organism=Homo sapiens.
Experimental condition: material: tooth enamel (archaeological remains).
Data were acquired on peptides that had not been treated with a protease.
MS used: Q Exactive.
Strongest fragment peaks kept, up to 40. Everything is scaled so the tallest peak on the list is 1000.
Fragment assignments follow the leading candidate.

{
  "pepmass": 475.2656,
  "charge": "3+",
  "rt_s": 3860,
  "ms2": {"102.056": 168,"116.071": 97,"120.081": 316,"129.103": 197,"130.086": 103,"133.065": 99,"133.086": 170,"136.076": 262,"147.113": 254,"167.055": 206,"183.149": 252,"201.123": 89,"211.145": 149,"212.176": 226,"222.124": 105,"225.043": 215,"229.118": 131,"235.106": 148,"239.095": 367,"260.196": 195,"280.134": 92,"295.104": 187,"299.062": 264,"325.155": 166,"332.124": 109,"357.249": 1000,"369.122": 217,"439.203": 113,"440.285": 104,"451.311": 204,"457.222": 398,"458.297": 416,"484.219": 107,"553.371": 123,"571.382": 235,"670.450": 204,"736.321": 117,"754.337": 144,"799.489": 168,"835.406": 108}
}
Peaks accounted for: immonium E = 102.056 | immonium F = 120.081 | y1-H2O = 129.103 | y1-NH3 = 130.086 | immonium Y = 136.076 | y1 = 147.113 | PL-CO internal = 183.149 | EV-CO internal = 201.123 | PL internal = 211.145 | EV internal = 229.118 | FS internal = 235.106 | y2 = 260.196 | y3 = 357.249 | y4-H2O = 440.285 | y4 = 458.297 | y5-H2O = 553.371 | y5 = 571.382 | y6 = 670.450 | b6 = 754.337 | y7 = 799.489 | b7-H2O = 835.406
ID: INFSYEVLTPLK
Probability correct: 0.99
PTMs: none; Elemental formula: C68H106N14O19; Calculated monoisotopic mass: 1422.7759 Da; Precursor mass error: -0.6 ppm; Share of listed intensity explained: 58%; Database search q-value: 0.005; Protein: Amelogenin, X isoform (AMELX, Q99217); Protein positions: 29-40; Taxon: Homo sapiens; Precursor neutral mass: 1422.775 Da; Order taken from the database: I1-Y5